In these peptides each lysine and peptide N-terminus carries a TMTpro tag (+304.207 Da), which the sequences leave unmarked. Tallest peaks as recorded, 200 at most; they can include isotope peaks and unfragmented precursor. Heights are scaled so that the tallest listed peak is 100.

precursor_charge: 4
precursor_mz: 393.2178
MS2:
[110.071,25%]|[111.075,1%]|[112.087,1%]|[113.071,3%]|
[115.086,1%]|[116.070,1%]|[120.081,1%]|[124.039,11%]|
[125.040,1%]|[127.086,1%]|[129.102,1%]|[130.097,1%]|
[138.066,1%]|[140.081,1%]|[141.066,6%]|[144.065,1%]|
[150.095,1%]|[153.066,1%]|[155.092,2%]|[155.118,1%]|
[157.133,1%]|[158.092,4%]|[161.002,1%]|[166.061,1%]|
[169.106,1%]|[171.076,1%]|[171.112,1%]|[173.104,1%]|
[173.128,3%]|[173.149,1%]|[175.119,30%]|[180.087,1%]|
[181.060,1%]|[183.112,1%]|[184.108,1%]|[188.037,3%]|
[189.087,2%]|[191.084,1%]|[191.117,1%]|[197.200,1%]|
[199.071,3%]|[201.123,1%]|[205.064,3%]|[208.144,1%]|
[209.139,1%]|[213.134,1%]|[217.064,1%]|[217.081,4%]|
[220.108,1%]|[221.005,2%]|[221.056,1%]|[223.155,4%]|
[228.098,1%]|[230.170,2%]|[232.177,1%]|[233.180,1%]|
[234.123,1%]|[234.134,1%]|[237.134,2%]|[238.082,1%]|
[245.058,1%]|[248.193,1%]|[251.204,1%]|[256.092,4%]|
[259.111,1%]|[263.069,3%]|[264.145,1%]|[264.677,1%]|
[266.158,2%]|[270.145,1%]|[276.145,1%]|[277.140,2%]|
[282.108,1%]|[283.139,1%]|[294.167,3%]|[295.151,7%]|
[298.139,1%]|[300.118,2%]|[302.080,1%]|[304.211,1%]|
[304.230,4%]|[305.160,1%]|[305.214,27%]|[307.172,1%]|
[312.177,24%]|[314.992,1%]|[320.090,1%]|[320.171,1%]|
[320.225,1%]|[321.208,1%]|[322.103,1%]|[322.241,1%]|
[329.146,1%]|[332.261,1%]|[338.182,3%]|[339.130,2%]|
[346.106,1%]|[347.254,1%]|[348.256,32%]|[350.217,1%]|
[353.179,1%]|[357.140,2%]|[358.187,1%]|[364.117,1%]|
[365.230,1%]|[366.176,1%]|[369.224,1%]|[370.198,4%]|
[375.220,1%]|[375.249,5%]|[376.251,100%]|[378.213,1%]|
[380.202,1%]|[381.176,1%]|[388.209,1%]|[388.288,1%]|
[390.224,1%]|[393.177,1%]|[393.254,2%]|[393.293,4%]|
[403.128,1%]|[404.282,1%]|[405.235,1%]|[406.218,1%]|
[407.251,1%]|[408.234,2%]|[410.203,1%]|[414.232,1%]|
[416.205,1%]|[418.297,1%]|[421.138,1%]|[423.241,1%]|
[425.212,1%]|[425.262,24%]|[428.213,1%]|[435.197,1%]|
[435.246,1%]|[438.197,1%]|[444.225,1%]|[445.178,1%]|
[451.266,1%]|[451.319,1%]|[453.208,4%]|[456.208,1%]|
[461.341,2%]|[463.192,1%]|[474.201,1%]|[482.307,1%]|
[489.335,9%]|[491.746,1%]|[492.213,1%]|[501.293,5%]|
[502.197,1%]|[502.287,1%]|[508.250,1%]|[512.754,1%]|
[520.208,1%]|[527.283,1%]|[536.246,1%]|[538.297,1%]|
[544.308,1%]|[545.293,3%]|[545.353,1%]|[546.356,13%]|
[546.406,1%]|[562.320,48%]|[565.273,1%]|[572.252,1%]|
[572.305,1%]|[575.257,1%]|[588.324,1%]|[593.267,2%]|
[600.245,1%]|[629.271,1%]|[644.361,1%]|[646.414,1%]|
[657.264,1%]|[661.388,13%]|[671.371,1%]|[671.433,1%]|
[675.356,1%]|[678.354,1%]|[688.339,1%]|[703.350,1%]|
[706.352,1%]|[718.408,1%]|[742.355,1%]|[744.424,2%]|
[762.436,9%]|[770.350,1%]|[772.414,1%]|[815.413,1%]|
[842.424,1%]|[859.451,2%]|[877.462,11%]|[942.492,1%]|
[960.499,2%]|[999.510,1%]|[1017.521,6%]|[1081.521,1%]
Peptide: ALGM(+15.99)DTVHIHR
Estimated probability: 99%
Other candidates: n/a
Modifications: oxidation on M4; Intensity explained: 74%; Bonds covered: 10 of 10; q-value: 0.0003; Taxon: Mus musculus; Precursor neutral mass: 1568.842 Da; Order not fixed by the main ion series: none
Interpreted peaks: 175.119 = y1, 312.177 = y2, 425.262 = y3, 213.134 = y3^2+, 562.320 = y4, 661.388 = y5, 762.436 = y6, 877.462 = y7, 512.754 = y8^2+, 1081.521 = y9, 376.251 = b1, 489.335 = b2, 546.356 = b3, 158.092 = y1-NH3, 294.167 = y2-H2O, 295.151 = y2-NH3, 407.251 = y3-H2O, 408.234 = y3-NH3, 544.308 = y4-H2O, 545.293 = y4-NH3, 644.361 = y5-NH3, 744.424 = y6-H2O, 859.451 = y7-H2O, 960.499 = y8-CH4SO, 1017.521 = y9-CH4SO, 348.256 = a1, 461.341 = a2, 171.112 = int LG, 173.128 = int TV-CO, 183.112 = int TV-H2O, 189.087 = int DT-CO, 199.071 = int DT-H2O, 201.123 = int TV, 205.064 = int GM(+15.99), 209.139 = int VH-CO, 217.081 = int DT, 237.134 = int VH, 263.069 = int M(+15.99)D, 320.090 = int GM(+15.99)D, 320.171 = int TVH-H2O, 338.182 = int TVH, 346.106 = int M(+15.99)DT-H2O, 350.217 = int VHI, 364.117 = int M(+15.99)DT, 388.209 = int HIH, 421.138 = int GM(+15.99)DT, 451.266 = int TVHI, 453.208 = int DTVH, 110.071 = imm H, 112.087 = imm R-NH3, 305.214 = intact tag, 111.075 = imm H isotope

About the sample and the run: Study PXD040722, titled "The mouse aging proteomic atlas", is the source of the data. Material from Mus musculus was analysed. Experimental condition: strain: C57BL/6J; genotype: wild type; mixed in run: ages 6, 15, 24 and 30 months. enzyme=trypsin. Spectra were acquired on Orbitrap Fusion Lumos.